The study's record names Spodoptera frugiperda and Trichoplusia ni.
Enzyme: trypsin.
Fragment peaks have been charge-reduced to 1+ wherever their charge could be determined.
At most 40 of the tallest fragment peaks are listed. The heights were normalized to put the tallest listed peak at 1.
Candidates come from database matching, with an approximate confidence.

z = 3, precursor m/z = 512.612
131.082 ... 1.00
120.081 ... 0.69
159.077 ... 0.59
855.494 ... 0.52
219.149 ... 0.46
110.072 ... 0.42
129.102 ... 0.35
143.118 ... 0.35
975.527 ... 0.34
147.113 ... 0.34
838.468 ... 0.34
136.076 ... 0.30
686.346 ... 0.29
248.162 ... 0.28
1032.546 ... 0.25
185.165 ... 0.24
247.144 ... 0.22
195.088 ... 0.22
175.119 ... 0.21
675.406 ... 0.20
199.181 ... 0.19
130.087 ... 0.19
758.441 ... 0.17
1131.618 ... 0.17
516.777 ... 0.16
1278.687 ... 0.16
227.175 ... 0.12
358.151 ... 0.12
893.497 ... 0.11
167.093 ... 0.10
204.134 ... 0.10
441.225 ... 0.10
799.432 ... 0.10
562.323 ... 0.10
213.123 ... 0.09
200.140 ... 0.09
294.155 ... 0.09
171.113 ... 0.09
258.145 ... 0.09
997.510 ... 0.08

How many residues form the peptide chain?
It has 14 residues.

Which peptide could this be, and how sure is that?
1) SAVFVGHYLQSVTK	99%

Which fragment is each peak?
110.07,imm(H)
120.08,imm(F)
129.10,y1-H2O+
130.09,y1-NH3+
131.08,a2+
136.08,imm(Y)
143.12,int AV-CO
147.11,y1+
159.08,b2+
167.09,int GH-CO
171.11,int AV
195.09,int GH
219.15,int VF-CO
247.14,int VF
248.16,y2+
258.15,b3+
294.16,int VGH
358.15,int GHY
441.23,int FVGH
516.78,y9++
562.32,y5+
675.41,y6+
838.47,y7+
975.53,y8+
1032.55,y9+
1131.62,y10+
1278.69,y11+

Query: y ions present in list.
y1, y2, y5, y6, y7, y8, y9, y10 and y11.

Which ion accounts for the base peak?
The annotation at m/z 131.082 is a2+, which stands for the first 2 residues (SA), charge 1+, minus CO.